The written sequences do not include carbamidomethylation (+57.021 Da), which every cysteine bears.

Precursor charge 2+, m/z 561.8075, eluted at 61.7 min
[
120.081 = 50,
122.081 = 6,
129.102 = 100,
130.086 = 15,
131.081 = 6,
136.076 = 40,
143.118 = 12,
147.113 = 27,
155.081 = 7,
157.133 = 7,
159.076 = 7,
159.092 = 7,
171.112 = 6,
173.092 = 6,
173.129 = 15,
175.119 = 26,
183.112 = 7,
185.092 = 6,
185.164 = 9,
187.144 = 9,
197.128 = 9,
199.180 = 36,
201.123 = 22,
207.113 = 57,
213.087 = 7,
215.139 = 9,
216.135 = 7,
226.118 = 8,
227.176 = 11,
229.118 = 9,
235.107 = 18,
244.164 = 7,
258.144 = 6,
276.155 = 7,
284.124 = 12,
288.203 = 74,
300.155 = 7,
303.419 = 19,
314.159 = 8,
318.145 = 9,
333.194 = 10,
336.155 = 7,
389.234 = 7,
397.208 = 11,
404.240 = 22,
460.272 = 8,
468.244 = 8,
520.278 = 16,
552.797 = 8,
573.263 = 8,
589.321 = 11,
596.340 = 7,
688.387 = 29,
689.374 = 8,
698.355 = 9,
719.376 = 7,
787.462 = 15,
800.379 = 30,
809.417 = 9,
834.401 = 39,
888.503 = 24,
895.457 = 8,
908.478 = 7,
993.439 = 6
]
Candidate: SFTVVEAIEK
Est. probability: 99%
PTMs: none; Formula: C51H83N11O17; Calculated monoisotopic mass: 1121.5968 Da; Matched intensity: 39%; Cleavages seen: 8 of 9; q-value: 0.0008; Order not shown by the fragments: S1-F2
Identified fragments:
imm F	120.081
y1-18	129.102
y1-17	130.086
y1	147.113
a2	207.113
b2	235.107
y2-18	258.144
y2	276.155
int(VEA)	300.155
b3-18	318.145
b3	336.155
y3	389.234
y4	460.272
parent-18^2	552.797
y5	589.321
y6	688.387
y7	787.462
y8	888.503

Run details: Digestion protease: trypsin. Dissociation method: HCD.